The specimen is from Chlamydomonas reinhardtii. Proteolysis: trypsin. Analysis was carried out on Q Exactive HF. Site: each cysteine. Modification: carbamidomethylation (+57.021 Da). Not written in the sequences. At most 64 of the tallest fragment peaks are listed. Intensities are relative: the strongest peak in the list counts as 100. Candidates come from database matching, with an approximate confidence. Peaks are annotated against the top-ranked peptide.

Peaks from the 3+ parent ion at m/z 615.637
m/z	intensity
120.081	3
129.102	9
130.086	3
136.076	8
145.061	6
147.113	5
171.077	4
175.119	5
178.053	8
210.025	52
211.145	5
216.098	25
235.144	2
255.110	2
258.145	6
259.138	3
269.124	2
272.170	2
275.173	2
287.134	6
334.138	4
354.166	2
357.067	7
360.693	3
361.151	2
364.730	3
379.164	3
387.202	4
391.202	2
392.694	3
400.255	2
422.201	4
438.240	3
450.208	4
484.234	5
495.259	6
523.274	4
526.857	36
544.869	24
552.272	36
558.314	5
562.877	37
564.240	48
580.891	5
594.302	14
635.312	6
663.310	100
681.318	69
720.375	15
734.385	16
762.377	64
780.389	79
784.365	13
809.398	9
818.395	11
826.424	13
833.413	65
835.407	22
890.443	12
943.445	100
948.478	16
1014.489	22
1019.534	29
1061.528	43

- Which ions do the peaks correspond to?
  147.113: y1
392.694: y6^2+
450.208: y7^2+
564.240: b4
663.310: b5
762.377: b6
833.413: b7
1061.528: b9
129.102: y1-H2O
130.086: y1-NH3
720.375: y6-CH4SO
360.693: y6-CH4SO^2+
835.407: y7-CH4SO
255.110: b2-NH3
635.312: a5
734.385: a6
594.302: precursor-CH4SO^3+
136.076: Y immonium

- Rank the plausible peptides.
  1. DRYEVVALDM[Oxidation]RGYNK (high, 99%)